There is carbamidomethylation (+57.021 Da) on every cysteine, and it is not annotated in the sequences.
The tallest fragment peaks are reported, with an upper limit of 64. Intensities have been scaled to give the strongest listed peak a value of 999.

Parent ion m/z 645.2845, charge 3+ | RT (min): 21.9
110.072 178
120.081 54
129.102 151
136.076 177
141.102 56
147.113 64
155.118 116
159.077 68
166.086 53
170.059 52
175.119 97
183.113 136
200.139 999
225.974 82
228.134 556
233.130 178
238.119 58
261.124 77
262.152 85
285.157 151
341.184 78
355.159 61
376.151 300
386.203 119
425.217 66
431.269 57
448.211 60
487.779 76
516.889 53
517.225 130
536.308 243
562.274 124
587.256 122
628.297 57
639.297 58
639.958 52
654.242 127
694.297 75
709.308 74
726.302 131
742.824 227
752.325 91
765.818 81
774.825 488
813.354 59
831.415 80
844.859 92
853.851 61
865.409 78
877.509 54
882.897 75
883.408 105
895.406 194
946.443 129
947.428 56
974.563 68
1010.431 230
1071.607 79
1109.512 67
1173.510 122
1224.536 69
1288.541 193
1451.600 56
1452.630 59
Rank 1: NLGTPYDYN[Deamidated]SVM[Oxidation]HYSR
Conf.: firm, 99%
Not ruled out: -
Modified residues: deamidation on N9 and oxidation on M12 | Molecular formula: C84H120N22O29S | Monoisotopic mass: 1932.8312 Da | Error: +0.2 ppm | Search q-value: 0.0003
Ion assignments: 175.12 y1, 262.15 y2, 425.22 y3, 562.27 y4, 709.31 y5, 355.16 y5^2+, 895.41 y7, 448.21 y7^2+, 1010.43 y8, 1173.51 y9, 587.26 y9^2+, 1288.54 y10, 1451.60 y11, 726.30 y11^2+, 774.83 y12^2+, 853.85 y14^2+, 228.13 b2, 285.16 b3, 386.20 b4, 831.42 y7-CH4SO, 946.44 y8-CH4SO, 1224.54 y10-CH4SO, 694.30 y11-CH4SO^2+, 742.82 y12-CH4SO^2+, 765.82 y12-H2O^2+, 844.86 y14-H2O^2+, 628.30 b6-H2O, 200.14 a2, 159.08 int(GT), 233.13 int(PY-CO), 261.12 int(PY), 376.15 int(PYD), 654.24 int(PYDYN[Deamidated]), 110.07 H immonium, 136.08 Y immonium

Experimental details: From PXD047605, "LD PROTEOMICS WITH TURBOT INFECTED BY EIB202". Sample source (organism): Scophthalmus maximus. Sample conditions: material: liver lipid droplets; time: 48 hours post-injection; treatment: PBS injection (control). The proteins were cleaved with trypsin. Mass spectrometer: Q Exactive HF. Fragmentation method: HCD.